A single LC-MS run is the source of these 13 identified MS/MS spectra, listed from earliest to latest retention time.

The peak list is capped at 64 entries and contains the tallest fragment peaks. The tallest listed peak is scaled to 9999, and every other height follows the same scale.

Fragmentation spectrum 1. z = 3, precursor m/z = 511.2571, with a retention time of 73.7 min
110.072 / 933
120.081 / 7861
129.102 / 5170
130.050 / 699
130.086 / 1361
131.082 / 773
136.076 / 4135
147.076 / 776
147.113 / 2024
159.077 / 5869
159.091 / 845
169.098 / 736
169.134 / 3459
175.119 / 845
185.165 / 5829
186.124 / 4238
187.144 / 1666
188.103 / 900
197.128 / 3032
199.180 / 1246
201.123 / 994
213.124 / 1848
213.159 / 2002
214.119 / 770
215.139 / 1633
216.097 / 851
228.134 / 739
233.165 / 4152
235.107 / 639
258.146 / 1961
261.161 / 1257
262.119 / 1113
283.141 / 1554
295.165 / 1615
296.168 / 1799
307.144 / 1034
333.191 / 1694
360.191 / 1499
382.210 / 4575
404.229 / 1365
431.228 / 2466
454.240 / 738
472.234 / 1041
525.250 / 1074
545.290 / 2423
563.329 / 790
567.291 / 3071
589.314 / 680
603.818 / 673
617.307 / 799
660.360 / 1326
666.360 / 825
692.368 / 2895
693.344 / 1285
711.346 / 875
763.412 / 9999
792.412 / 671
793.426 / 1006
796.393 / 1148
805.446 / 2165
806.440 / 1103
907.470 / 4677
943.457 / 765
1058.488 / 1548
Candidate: LFNVDFGGHPTAEK, 0.90
Mods: none
Molecular formula: C70H102N18O21
Bonds covered: 6 of 13
Measured neutral mass: 1530.749 Da
What each peak is: 110.072 (Imm-H), 120.081 (Imm-F), 129.102 (y(1)-H2O), 130.086 (y(1)-NH3), 147.113 (y(1)), 233.165 (a(2)), 258.146 (y(2)-H2O), 261.161 (b(2)), 262.119 (internal FGG), 472.234 (y(9)++), 545.290 (y(5)), 796.393 (y(8)), 943.457 (y(9)), 1058.488 (y(10))

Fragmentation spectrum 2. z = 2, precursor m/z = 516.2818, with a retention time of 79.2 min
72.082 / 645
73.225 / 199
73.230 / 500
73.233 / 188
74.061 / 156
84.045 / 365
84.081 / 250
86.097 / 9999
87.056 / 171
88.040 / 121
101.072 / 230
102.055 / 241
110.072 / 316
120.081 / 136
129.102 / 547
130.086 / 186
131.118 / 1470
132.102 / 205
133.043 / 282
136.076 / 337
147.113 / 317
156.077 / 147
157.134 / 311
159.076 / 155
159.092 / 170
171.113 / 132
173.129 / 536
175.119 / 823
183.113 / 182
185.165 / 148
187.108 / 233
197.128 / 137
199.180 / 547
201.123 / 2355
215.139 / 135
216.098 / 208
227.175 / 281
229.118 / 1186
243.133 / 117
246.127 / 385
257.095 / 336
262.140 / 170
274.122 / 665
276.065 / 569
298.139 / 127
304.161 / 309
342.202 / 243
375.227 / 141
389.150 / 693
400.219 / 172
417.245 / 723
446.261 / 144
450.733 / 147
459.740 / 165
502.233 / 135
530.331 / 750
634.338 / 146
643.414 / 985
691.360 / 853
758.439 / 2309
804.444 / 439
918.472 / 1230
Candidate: IC(cam)DLLLER, 0.99
Mods: carbamidomethylation on C2
Molecular formula: C44H78N12O14S
Bonds covered: 7 of 7
Measured neutral mass: 1030.549 Da
What each peak is: 84.045 (Imm-E-H2O), 86.097 (Imm-L/I), 88.040 (Imm-D), 102.055 (Imm-E), 133.043 (Imm-C(cam)), 175.119 (y(1)), 199.180 (internal LL-CO), 201.123 (internal DL-CO), 215.139 (internal LE-CO), 227.175 (internal LL), 229.118 (internal DL), 243.133 (internal LE), 246.127 (a(2)), 274.122 (b(2)), 276.065 (internal C(cam)D), 304.161 (y(2)), 342.202 (internal DLL), 389.150 (b(3)), 400.219 (y(3)-NH3), 417.245 (y(3)), 450.733 (y(7)-H2O++), 459.740 (y(7)++), 502.233 (b(4)), 530.331 (y(4)), 643.414 (y(5)), 758.439 (y(6)), 918.472 (y(7))

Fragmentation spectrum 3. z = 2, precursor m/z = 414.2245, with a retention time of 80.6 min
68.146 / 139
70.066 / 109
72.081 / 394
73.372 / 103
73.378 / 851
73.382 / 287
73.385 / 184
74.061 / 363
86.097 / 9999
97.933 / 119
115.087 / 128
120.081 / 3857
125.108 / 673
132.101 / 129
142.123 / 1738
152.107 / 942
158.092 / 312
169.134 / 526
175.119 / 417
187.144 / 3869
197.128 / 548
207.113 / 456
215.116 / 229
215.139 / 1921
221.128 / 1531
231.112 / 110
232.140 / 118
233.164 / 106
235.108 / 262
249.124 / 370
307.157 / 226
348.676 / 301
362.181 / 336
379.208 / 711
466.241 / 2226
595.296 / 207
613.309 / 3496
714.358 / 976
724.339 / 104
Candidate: LTFSFGR, 0.99
Mods: none
Molecular formula: C39H58N10O10
Bonds covered: 6 of 6
Measured neutral mass: 826.434 Da
What each peak is: 74.061 (Imm-T), 86.097 (Imm-L/I), 120.081 (Imm-F), 158.092 (y(1)-NH3), 175.119 (y(1)), 187.144 (a(2)), 197.128 (b(2)-H2O), 207.113 (internal FS-CO), 215.116 (y(2)-NH3), 215.139 (b(2)), 221.128 (internal TF-CO), 231.112 (internal TF-H2O), 232.140 (y(2)), 235.108 (internal FS), 249.124 (internal TF), 307.157 (y(5)++), 348.676 (y(6)-H2O++), 362.181 (y(3)-NH3), 379.208 (y(3)), 466.241 (y(4)), 595.296 (y(5)-H2O), 613.309 (y(5)), 714.358 (y(6))

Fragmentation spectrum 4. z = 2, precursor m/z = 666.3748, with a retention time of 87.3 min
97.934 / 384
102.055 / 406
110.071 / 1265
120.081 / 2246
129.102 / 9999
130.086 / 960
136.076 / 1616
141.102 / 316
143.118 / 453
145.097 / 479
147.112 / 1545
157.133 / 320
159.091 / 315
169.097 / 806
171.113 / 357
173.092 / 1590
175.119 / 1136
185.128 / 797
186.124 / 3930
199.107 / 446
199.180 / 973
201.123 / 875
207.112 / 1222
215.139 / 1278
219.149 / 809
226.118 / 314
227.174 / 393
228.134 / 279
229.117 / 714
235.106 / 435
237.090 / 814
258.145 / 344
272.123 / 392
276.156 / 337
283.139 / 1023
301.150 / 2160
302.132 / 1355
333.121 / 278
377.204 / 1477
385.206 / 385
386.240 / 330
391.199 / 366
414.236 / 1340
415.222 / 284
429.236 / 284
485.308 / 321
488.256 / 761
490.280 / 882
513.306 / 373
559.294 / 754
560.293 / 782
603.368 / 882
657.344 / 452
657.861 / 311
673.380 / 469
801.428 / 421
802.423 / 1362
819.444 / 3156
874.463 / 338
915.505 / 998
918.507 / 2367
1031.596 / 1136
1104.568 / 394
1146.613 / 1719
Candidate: GKDLVTDLLTEK, 0.99
Mods: none
Molecular formula: C58H102N14O21
Bonds covered: 9 of 11
Measured neutral mass: 1330.735 Da
What each peak is: 102.055 (Imm-E), 129.102 (y(1)-H2O), 130.086 (y(1)-NH3), 147.112 (y(1)), 169.097 (b(2)-NH3), 186.124 (b(2)), 199.180 (internal LL-CO), 201.123 (internal VT), 215.139 (internal LT), 227.174 (internal LL), 229.117 (internal DL), 258.145 (y(2)-H2O), 276.156 (y(2)), 283.139 (b(3)-H2O), 301.150 (b(3)), 377.204 (y(3)), 386.240 (a(4)), 414.236 (b(4)), 429.236 (internal DLVT), 485.308 (a(5)), 490.280 (y(4)), 513.306 (b(5)), 603.368 (y(5)), 657.861 (prec-NH3++), 801.428 (y(7)-H2O), 802.423 (y(7)-NH3), 819.444 (y(7)), 918.507 (y(8)), 1031.596 (y(9)), 1146.613 (y(10))

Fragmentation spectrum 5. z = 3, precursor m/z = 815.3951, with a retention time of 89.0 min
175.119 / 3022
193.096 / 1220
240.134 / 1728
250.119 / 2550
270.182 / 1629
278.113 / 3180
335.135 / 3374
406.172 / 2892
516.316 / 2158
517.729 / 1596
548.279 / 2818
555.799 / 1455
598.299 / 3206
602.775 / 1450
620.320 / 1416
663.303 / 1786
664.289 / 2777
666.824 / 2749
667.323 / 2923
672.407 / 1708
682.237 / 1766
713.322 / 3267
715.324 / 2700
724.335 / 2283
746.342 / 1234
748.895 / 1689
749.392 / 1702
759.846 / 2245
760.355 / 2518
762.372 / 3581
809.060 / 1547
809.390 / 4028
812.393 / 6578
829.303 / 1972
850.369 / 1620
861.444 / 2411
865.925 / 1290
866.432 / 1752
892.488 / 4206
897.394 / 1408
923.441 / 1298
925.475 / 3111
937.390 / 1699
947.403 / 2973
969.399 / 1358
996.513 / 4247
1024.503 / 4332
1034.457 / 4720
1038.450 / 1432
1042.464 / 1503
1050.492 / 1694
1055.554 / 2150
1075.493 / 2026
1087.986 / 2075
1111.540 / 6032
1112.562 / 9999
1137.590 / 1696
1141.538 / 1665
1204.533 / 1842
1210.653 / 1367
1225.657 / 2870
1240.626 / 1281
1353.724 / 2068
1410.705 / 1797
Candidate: LGVVNERPELGMDPSWSETGDR, 0.90
Mods: none
Molecular formula: C103H162N30O37S
Bonds covered: 7 of 21
Measured neutral mass: 2443.163 Da
What each peak is: 175.119 (y(1)), 270.182 (b(3)), 517.729 (y(9)++), 664.289 (y(6)), 809.390 (prec-H2O+++), 850.369 (y(7)), 937.390 (y(8)), 1034.457 (y(9)), 1038.450 (y(18)++), 1087.986 (y(19)++), 1410.705 (b(13))

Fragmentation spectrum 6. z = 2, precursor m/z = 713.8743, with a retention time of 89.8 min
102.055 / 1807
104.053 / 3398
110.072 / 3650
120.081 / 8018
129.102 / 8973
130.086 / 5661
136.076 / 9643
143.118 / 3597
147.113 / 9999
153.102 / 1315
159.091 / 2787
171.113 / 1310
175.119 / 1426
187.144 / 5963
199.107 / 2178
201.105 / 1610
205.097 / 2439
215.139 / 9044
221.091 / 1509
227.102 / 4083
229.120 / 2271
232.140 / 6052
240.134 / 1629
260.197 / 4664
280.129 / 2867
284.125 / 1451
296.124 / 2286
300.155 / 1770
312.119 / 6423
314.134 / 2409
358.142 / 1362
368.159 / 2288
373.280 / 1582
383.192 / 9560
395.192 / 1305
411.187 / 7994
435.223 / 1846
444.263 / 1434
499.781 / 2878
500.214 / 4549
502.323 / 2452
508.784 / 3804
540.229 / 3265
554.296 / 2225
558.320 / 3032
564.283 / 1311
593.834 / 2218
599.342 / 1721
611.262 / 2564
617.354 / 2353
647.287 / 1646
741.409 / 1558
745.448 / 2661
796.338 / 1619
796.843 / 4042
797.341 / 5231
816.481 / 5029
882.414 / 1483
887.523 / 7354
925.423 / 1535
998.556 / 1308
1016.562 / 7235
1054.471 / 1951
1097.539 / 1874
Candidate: (pyro)-QEAVEAAKDELLK, 0.99
Mods: cyclisation to pyroglutamate on the N-terminus
Molecular formula: C62H103N15O23
Bonds covered: 11 of 12
Measured neutral mass: 1425.734 Da
What each peak is: 102.055 (Imm-E), 129.102 (y(1)-H2O), 130.086 (y(1)-NH3), 143.118 (internal AV-CO), 147.113 (y(1)), 171.113 (internal AV), 229.120 (internal VE), 260.197 (y(2)), 284.125 (a(3)), 300.155 (internal EAV), 312.119 (b(3)), 373.280 (y(3)), 383.192 (a(4)), 411.187 (b(4)), 444.263 (y(8)++), 499.781 (y(9)-H2O++), 502.323 (y(4)), 508.784 (y(9)++), 540.229 (b(5)), 558.320 (y(10)++), 593.834 (y(11)++), 599.342 (y(5)-H2O), 611.262 (b(6)), 617.354 (y(5)), 745.448 (y(6)), 816.481 (y(7)), 887.523 (y(8)), 925.423 (b(9)), 998.556 (y(9)-H2O), 1016.562 (y(9)), 1054.471 (b(10))

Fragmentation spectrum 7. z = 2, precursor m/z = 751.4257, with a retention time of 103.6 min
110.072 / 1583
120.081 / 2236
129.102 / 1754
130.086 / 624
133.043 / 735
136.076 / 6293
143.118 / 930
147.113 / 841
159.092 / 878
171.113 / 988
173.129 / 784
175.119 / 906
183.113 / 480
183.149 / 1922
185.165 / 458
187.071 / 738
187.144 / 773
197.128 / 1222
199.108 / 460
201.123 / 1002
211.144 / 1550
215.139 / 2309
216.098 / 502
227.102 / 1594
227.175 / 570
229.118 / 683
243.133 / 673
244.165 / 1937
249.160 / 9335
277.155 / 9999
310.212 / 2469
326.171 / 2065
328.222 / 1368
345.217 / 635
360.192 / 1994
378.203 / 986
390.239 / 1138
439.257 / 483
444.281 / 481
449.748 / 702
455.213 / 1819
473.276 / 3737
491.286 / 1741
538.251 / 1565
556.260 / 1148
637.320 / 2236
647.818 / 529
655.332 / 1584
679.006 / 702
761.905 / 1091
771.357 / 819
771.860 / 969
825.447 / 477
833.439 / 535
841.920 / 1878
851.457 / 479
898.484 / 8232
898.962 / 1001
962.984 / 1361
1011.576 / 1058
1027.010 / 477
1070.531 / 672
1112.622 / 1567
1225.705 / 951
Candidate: IYITLPEVETVPK, 0.90
Mods: none
Molecular formula: C71H116N14O21
Bonds covered: 7 of 12
Measured neutral mass: 1500.837 Da
What each peak is: 129.102 (y(1)-H2O), 130.086 (y(1)-NH3), 136.076 (Imm-Y), 147.113 (y(1)), 173.129 (internal TV-CO), 183.113 (internal TV-H2O), 183.149 (internal LP-CO), 187.144 (internal IT-CO), 197.128 (internal VP), 199.108 (internal PE-CO), 201.123 (internal TV), 211.144 (internal LP), 215.139 (internal IT), 227.102 (internal PE), 229.118 (internal EV), 244.165 (y(2)), 249.160 (a(2)), 277.155 (b(2)), 310.212 (internal ITL-H2O), 326.171 (internal PEV), 328.222 (internal ITL), 360.192 (internal YIT-H2O), 378.203 (internal YIT), 390.239 (b(3)), 439.257 (internal LPEV), 444.281 (y(4)), 449.748 (y(8)++), 455.213 (internal PEVE), 473.276 (b(4)-H2O), 491.286 (b(4)), 556.260 (internal PEVET), 655.332 (internal PEVETV), 898.484 (y(8)), 1011.576 (y(9)), 1112.622 (y(10)), 1225.705 (y(11))

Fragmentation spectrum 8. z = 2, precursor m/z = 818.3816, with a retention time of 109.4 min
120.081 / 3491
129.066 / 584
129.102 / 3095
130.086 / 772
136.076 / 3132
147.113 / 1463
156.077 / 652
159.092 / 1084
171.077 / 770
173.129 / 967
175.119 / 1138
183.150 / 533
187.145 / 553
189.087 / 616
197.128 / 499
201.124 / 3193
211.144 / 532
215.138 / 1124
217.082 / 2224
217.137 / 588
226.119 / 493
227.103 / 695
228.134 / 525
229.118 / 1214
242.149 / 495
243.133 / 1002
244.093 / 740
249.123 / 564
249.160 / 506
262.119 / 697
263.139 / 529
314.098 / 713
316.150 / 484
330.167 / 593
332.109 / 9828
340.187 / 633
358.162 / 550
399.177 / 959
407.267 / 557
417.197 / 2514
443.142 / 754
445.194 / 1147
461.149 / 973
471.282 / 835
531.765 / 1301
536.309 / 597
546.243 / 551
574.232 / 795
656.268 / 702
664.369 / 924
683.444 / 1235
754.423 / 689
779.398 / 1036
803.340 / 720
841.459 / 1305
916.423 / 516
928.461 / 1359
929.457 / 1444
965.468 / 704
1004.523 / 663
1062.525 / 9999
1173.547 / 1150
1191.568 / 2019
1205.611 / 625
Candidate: TDDIEPWDQEFLK, 0.99
Mods: none
Molecular formula: C74H106N16O26
Bonds covered: 10 of 12
Measured neutral mass: 1634.749 Da
What each peak is: 120.081 (Imm-F), 129.102 (y(1)-H2O), 130.086 (y(1)-NH3), 147.113 (y(1)), 159.092 (Imm-W), 189.087 (a(2)), 201.124 (internal DI-CO), 215.138 (internal IE-CO), 217.082 (b(2)), 227.103 (internal EP), 229.118 (internal DI), 243.133 (internal IE), 244.093 (internal DQ), 314.098 (b(3)-H2O), 332.109 (b(3)), 340.187 (internal IEP), 358.162 (internal DIE), 407.267 (y(3)), 417.197 (a(4)), 445.194 (b(4)), 531.765 (y(8)++), 536.309 (y(4)), 546.243 (a(5)), 574.232 (b(5)), 656.268 (internal PWDQE), 664.369 (y(5)), 779.398 (y(6)), 803.340 (internal PWDQEF), 965.468 (y(7)), 1062.525 (y(8)), 1173.547 (y(9)-H2O), 1191.568 (y(9))

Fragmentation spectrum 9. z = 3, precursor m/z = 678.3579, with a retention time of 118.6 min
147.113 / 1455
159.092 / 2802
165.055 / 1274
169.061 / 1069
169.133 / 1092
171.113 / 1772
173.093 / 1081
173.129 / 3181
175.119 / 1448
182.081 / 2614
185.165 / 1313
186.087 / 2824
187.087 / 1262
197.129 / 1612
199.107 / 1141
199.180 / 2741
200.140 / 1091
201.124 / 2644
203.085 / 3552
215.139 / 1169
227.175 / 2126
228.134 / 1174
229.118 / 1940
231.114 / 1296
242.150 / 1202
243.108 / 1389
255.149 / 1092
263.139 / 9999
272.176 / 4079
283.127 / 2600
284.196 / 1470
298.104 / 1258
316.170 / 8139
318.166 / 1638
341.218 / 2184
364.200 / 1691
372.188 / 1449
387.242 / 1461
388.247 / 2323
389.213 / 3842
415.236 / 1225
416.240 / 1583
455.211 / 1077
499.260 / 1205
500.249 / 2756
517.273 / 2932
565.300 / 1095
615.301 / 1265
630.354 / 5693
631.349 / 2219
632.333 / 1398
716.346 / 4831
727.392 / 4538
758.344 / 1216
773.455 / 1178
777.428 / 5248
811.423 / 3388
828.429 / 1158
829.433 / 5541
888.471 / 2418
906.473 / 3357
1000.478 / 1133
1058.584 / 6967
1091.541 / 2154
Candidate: TPTTSLDLLGQEFLQNQK, 0.99
Mods: none
Molecular formula: C89H145N23O31
Bonds covered: 10 of 17
Measured neutral mass: 2032.052 Da
What each peak is: 147.113 (y(1)), 171.113 (a(2)), 199.107 (b(2)), 284.196 (internal LLG), 372.188 (y(3)-NH3), 389.213 (y(3)), 499.260 (y(4)-H2O), 500.249 (y(4)-NH3), 517.273 (y(4)), 615.301 (internal PTTSLD), 630.354 (y(5)), 716.346 (b(7)), 777.428 (y(6)), 811.423 (b(8)-H2O), 829.433 (b(8)), 888.471 (y(7)-H2O), 906.473 (y(7)), 1091.541 (y(9))

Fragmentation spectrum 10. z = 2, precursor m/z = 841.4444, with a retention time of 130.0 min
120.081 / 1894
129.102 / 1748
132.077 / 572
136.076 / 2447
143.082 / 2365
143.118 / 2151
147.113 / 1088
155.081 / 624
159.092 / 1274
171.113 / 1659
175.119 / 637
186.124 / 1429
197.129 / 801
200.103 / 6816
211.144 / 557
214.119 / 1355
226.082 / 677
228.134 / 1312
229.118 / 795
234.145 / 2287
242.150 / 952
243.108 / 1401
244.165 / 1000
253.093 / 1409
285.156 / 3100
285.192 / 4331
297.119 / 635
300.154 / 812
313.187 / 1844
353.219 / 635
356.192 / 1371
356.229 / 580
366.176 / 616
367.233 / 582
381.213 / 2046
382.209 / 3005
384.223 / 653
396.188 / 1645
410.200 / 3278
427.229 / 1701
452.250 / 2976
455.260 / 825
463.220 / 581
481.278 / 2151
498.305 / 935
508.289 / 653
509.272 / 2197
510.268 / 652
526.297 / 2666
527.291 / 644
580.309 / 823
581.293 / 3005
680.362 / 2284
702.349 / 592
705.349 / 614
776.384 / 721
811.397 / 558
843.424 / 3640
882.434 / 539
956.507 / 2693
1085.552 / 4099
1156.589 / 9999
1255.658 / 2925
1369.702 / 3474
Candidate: AAGLNVAELYVEAFSK, 0.99
Mods: none
Molecular formula: C77H120N18O24
Bonds covered: 14 of 15
Measured neutral mass: 1680.874 Da
What each peak is: 120.081 (Imm-F), 129.102 (y(1)-H2O), 136.076 (Imm-Y), 143.082 (b(2)), 143.118 (internal GL-CO), 147.113 (y(1)), 171.113 (internal GL), 186.124 (internal NV-CO), 200.103 (b(3)), 214.119 (internal NV), 228.134 (internal LN), 229.118 (internal VE), 234.145 (y(2)), 242.150 (internal AGL), 285.156 (internal GLN), 285.192 (a(4)), 300.154 (internal VAE), 313.187 (b(4)), 356.192 (internal AGLN), 381.213 (y(3)), 384.223 (internal GLNV), 410.200 (b(5)-NH3), 427.229 (b(5)), 452.250 (y(4)), 463.220 (internal YVEA), 498.305 (a(6)), 508.289 (b(6)-H2O), 509.272 (b(6)-NH3), 526.297 (b(6)), 580.309 (b(7)-NH3), 581.293 (y(5)), 680.362 (y(6)), 843.424 (y(7)), 956.507 (y(8)), 1085.552 (y(9)), 1156.589 (y(10)), 1255.658 (y(11)), 1369.702 (y(12))

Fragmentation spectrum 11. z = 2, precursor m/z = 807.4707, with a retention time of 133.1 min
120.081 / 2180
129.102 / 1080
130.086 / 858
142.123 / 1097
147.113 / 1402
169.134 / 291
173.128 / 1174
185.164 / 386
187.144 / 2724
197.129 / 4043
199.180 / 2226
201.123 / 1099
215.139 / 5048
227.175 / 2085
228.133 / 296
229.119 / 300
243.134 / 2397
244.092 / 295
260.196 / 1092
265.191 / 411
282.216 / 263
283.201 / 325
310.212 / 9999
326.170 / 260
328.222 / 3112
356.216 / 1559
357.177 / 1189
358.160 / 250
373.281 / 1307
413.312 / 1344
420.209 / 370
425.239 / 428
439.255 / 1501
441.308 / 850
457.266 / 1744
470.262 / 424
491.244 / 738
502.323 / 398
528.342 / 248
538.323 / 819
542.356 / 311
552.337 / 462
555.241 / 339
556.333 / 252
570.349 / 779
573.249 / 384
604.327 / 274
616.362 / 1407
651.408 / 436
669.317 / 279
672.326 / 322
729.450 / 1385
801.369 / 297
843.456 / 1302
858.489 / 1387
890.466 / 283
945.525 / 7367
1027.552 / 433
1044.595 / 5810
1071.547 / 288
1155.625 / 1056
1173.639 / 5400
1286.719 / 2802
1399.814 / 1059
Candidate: LTLLEVSELNELLK, 0.99
Mods: none
Molecular formula: C73H128N16O24
Bonds covered: 12 of 13
Measured neutral mass: 1612.927 Da
What each peak is: 129.102 (y(1)-H2O), 130.086 (y(1)-NH3), 147.113 (y(1)), 187.144 (a(2)), 197.129 (b(2)-H2O), 199.180 (internal LL-CO), 201.123 (internal EV-CO), 215.139 (b(2)), 227.175 (internal LL), 228.133 (internal LN), 229.119 (internal EV), 243.134 (internal LE), 244.092 (internal NE), 260.196 (y(2)), 310.212 (b(3)-H2O), 328.222 (b(3)), 356.216 (internal LLE), 357.177 (internal ELN), 373.281 (y(3)), 413.312 (a(4)), 441.308 (b(4)), 457.266 (internal TLLE), 470.262 (internal LNEL), 502.323 (y(4)), 542.356 (a(5)), 552.337 (b(5)-H2O), 570.349 (b(5)), 616.362 (y(5)), 651.408 (b(6)-H2O), 729.450 (y(6)), 858.489 (y(7)), 945.525 (y(8)), 1044.595 (y(9)), 1155.625 (y(10)-H2O), 1173.639 (y(10)), 1286.719 (y(11)), 1399.814 (y(12))

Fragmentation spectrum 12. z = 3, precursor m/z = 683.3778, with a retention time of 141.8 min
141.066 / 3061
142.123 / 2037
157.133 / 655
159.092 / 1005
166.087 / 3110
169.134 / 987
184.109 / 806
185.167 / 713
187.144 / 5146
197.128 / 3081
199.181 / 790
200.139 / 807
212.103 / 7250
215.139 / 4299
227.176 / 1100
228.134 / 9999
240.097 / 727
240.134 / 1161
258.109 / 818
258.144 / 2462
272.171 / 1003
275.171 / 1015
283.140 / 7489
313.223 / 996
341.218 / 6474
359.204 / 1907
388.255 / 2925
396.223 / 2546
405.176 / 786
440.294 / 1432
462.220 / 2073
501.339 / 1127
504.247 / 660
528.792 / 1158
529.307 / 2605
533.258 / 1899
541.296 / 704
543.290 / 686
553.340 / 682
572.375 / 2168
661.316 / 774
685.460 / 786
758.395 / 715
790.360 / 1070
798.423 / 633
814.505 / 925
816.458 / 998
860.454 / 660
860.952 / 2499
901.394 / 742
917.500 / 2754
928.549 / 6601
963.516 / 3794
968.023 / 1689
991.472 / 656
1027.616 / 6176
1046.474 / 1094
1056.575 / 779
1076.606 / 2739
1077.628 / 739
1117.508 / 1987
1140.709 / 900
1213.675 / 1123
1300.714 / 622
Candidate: ITLTTAFSHLFSSLGLSPR, 0.99
Mods: none
Molecular formula: C94H150N24O27
Bonds covered: 11 of 18
Measured neutral mass: 2047.112 Da
What each peak is: 187.144 (a(2)), 197.128 (b(2)-H2O), 215.139 (b(2)), 228.134 (y(4)-NH3++), 240.134 (internal SLG-H2O), 258.144 (internal SLG), 272.171 (y(2)), 359.204 (y(3)), 529.307 (y(5)), 816.458 (y(8)), 860.952 (y(16)++), 917.500 (y(17)++), 963.516 (y(9)), 968.023 (y(18)++), 1076.606 (y(10)), 1213.675 (y(11)), 1300.714 (y(12))

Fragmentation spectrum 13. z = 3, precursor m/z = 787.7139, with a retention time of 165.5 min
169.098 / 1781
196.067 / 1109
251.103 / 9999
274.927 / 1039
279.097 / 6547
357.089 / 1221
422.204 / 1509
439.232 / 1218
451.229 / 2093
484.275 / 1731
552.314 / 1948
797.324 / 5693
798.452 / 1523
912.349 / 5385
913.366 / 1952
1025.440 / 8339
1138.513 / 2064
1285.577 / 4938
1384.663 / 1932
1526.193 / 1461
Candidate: DYFPAVNGIVFIIDC(cam)ADFER, 0.90
Mods: carbamidomethylation on C15
Molecular formula: C109H157N25O32S
Bonds covered: 8 of 19
Measured neutral mass: 2360.120 Da
What each peak is: 169.098 (internal PA), 251.103 (a(2)), 279.097 (b(2)), 439.232 (internal PAVNG), 451.229 (y(3)), 552.314 (internal PAVNGI), 797.324 (y(6)), 912.349 (y(7)), 1025.440 (y(8)), 1138.513 (y(9)), 1285.577 (y(10)), 1384.663 (y(11))

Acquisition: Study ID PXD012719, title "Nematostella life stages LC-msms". The material is from Nematostella vectensis. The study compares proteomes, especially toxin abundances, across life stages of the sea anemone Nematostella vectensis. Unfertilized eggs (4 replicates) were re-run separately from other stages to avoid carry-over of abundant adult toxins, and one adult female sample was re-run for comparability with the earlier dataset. The digest was prepared with trypsin. Instrument and fragmentation method: Q Exactive, HCD.